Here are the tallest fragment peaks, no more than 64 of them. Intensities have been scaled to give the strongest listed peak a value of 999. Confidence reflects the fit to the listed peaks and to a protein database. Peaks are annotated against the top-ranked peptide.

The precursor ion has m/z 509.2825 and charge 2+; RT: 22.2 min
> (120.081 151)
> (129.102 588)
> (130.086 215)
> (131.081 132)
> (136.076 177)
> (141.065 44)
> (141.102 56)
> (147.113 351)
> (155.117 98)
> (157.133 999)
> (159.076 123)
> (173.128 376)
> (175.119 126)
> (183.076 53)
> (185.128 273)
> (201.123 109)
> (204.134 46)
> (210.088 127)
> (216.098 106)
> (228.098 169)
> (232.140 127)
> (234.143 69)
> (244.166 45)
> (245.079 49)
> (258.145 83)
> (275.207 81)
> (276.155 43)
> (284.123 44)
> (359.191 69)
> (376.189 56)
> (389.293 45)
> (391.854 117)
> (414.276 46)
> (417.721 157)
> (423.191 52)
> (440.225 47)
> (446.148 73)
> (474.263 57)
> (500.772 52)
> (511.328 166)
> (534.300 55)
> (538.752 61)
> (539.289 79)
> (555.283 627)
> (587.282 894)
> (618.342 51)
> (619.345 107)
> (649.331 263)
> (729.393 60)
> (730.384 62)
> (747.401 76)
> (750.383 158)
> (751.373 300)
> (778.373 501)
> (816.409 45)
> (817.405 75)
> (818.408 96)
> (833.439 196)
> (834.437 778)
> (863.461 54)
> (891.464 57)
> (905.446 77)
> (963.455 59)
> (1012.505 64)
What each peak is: y1+ 147.11, y2+ 275.21, y5+ 618.34, y7+ 833.44, b2+ 185.13, y1-H2O+ 129.10, y1-NH3+ 130.09, y7-NH3+ 816.41, a2+ 157.13, a3+ 244.17, prec-NH3++ 500.77, internal-SQDD 446.15
Assignment: ALSQDDLKK 0.60

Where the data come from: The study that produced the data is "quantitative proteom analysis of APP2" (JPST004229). Species of origin: Arabidopsis thaliana. Digested with trypsin. Instrument: Orbitrap Exploris 480; fragmentation: HCD.